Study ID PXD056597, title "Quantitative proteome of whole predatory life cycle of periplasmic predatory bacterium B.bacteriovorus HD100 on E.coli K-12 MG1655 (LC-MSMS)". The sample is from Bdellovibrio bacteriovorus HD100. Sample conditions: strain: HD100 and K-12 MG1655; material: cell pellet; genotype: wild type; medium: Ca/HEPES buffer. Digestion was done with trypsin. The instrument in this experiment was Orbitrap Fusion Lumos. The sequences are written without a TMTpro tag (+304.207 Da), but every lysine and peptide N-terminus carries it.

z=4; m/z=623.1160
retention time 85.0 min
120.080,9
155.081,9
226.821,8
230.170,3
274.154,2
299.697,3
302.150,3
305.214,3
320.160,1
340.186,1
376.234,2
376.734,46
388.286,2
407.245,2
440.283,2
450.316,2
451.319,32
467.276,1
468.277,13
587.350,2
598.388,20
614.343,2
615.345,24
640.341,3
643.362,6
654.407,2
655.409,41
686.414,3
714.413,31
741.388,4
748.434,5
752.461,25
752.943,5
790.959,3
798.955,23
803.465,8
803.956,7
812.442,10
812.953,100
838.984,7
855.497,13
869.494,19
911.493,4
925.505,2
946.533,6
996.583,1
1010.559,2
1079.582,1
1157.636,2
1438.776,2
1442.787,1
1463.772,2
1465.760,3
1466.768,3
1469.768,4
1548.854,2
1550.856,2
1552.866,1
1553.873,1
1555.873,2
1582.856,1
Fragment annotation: 120.08 = immonium F, 155.08 = int(PG), 299.70 = y2(2+), 302.15 = int(PGF), 305.21 = cleaved tag, 340.19 = int(PIE), 376.73 = y4(2+), 440.28 = a1, 451.32 = y1, 468.28 = b1, 587.35 = a2, 598.39 = y2, 615.35 = b2, 643.36 = b9(2+), 655.41 = y3, 686.41 = a3, 714.41 = b3, 748.43 = b11(2+), 752.46 = y4, 752.94 = y11(2+), 803.47 = y12(2+), 812.95 = b12(2+), 838.98 = y13(2+), 869.49 = b13(2+), 946.53 = b15(2+)
Best hit: YFVVATGSRPIEIPGFK
Est. probability: 99%
Next best: n/a
PTMs: only the fixed ones
Explained intensity: 77%
From protein: Dihydrolipoyl dehydrogenase (pdhD, Q6MPR7)
Position in protein: 138-154
Organism: Bdellovibrio bacteriovorus
Order taken from the database: G7-R9, P10-I11